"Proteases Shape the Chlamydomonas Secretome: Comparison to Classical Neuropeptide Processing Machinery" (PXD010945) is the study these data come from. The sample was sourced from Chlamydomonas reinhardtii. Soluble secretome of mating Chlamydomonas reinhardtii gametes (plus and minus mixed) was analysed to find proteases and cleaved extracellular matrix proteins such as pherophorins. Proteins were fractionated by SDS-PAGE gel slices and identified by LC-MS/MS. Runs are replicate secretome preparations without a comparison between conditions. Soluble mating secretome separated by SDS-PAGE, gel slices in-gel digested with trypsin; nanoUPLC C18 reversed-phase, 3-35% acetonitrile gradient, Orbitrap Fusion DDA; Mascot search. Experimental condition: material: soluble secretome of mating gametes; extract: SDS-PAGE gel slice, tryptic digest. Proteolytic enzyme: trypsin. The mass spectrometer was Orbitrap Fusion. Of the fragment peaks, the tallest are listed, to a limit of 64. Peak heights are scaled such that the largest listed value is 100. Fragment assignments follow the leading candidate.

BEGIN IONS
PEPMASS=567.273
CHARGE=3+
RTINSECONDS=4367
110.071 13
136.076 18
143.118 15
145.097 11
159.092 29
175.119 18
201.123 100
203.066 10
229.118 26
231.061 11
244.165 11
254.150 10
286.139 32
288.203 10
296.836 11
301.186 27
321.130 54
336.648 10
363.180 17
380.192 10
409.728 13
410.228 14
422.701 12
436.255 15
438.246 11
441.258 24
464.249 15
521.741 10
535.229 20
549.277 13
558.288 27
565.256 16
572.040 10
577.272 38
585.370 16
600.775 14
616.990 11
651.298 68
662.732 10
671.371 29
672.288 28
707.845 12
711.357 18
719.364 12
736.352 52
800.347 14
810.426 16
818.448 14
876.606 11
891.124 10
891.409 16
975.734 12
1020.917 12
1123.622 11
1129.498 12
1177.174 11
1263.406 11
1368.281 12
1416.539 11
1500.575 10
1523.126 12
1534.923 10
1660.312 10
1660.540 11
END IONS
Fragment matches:
- y1 +R, 175.119
- y3 +GM, 363.180
- y5 +GD, 535.229
- y6 +H, 672.288
- y6(2+), 336.648
- y7 +Q, 800.347
- y9(2+) +EL, 521.741
- y10 +S, 1129.498
- y10(2+), 565.256
- y11(2+) +A, 600.775
- y12(2+) +T, 651.298
- y13(2+) +I, 707.845
- y14(2+) +G, 736.352
- b2 +DL, 229.118
- b3 +G, 286.139
- a2, 201.123
- H immonium, 110.071
Proposed peptides:
1) DLGITASELQHGDGMR [99%]
Mods: none
Molecular formula: C69H114N22O26S
Intensity explained: 39%
Bond coverage: 11 of 15
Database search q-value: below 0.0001
Protein: Uncharacterized protein (CHLRE_06g282900v5, A8J246)
Measured neutral mass: 1698.797 Da
Apparently also in the isolation window: GHEGPVWQVSWGHPK/3 at m/z 567.61, with y2 244.165, y4 438.246, b6 577.272, y6 711.357, y7 810.426, b8 891.409